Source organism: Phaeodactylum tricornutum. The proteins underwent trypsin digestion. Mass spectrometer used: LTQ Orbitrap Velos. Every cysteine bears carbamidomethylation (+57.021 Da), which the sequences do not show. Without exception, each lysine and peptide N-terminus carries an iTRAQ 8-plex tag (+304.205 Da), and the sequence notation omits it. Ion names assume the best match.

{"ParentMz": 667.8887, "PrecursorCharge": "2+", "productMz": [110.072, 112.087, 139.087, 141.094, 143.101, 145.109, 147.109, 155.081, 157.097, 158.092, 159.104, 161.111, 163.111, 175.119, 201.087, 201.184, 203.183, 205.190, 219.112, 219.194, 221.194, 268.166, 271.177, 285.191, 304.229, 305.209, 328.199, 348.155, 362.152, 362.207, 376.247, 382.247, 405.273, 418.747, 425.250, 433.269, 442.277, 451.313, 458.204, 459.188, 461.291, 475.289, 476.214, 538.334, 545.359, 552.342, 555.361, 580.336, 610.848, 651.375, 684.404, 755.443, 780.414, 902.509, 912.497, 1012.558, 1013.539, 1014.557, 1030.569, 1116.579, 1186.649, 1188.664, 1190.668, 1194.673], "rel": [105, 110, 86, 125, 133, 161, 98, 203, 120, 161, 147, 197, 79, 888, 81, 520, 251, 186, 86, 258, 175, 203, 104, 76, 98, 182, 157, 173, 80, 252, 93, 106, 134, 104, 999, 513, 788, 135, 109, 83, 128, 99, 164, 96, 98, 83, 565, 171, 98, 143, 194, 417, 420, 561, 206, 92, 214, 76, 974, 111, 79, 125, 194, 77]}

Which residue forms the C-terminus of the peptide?
It is arginine (R).

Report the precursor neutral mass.
By the relation M = (m/z − 1.00728) × 2, M is 1333.763 Da.

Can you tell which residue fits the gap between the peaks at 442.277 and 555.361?
Taking the difference yields 113.084, in agreement with leucine or isoleucine (L/I), residue mass 113.084.

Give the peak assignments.
  175.119 y(1) +R
  442.277 y(4) +PGL
  555.361 y(5) +I
  684.404 y(6) +E
  755.443 y(7) +A
  902.509 y(8) +F
  433.269 b(1) +Q
  580.336 b(2) +F
  651.375 b(3) +A
  780.414 b(4) +E
  158.092 y(1)-NH3
  271.177 y(2)-NH3
  328.199 y(3)-NH3
  425.250 y(4)-NH3
  538.334 y(5)-NH3
  405.273 a(1)
  552.342 a(2)
  155.081 int. PG
  201.087 int. AE
  219.112 int. FA
  268.166 int. IPG
  348.155 int. FAE
  112.087 Imm-R-NH3

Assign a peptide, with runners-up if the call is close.
QFAEIPGLR - high, 99%

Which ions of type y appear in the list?
y1, y4, y5, y6, y7 and y8.

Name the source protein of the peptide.
H(+)-exporting diphosphatase (vppIb, Q3LEI9), residues 105 to 113 (other genes whose proteins hold it: 1).